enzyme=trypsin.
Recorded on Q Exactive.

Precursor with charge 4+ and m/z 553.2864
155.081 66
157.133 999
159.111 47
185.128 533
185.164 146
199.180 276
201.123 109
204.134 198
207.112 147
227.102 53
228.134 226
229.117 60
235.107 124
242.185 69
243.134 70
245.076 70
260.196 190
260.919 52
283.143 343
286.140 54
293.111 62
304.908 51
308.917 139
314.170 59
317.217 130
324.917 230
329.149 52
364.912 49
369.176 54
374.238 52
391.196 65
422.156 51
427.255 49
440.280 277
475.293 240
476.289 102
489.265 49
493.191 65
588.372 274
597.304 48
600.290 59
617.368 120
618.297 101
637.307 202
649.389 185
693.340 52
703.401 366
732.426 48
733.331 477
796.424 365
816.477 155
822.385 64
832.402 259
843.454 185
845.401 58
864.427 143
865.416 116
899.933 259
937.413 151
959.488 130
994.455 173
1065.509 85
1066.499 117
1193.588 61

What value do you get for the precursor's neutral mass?
Evaluating 4 × (m/z − 1.00728) gives 2209.116 Da.

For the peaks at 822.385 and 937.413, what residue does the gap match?
Peak-to-peak difference 115.028; matches aspartate (D), residue mass 115.027.

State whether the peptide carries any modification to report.
Yes, this peptide has methylthio (MMTS) blocking on C14.

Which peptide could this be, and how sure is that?
ALVQAYEELKKDEC(mmts)GNLLK
Estimated confidence: 99%
Also possible: nothing close

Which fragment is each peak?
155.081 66 ?
157.133 999 a2
159.111 47 ?
185.128 533 b2
185.164 146 ?
199.180 276 ?
201.123 109 ?
204.134 198 ?
207.112 147 ?
227.102 53 ?
228.134 226 ?
229.117 60 ?
235.107 124 ?
242.185 69 y2-H2O
243.134 70 ?
245.076 70 ?
260.196 190 y2
260.919 52 ?
283.143 343 ?
286.140 54 ?
293.111 62 ?
304.908 51 ?
308.917 139 ?
314.170 59 ?
317.217 130 ?
324.917 230 ?
329.149 52 ?
364.912 49 ?
369.176 54 ?
374.238 52 ?
391.196 65 ?
422.156 51 YEE internal
427.255 49 ?
440.280 277 ?
475.293 240 ?
476.289 102 ?
489.265 49 ?
493.191 65 AYEE internal
588.372 274 ?
597.304 48 y10++
600.290 59 y15+++
617.368 120 ?
618.297 101 ?
637.307 202 ?
649.389 185 ?
693.340 52 y6
703.401 366 ?
732.426 48 ?
733.331 477 ?
796.424 365 ?
816.477 155 ?
822.385 64 y7
832.402 259 ?
843.454 185 ?
845.401 58 ?
864.427 143 y14++
865.416 116 ?
899.933 259 y15++
937.413 151 y8
959.488 130 ?
994.455 173 ?
1065.509 85 y9
1066.499 117 ?
1193.588 61 y10

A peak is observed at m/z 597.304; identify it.
That peak, m/z 597.304, is y10++: the last 10 residues (KKDECGNLLK), charge 2+.

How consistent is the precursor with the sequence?
m/z calculated: 553.2853. Resulting error: +1.9 ppm.

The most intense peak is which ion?
The peak at m/z 157.133 belongs to a2, i.e. the first 2 residues (AL), charge 1+, minus CO.

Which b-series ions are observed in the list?
b2.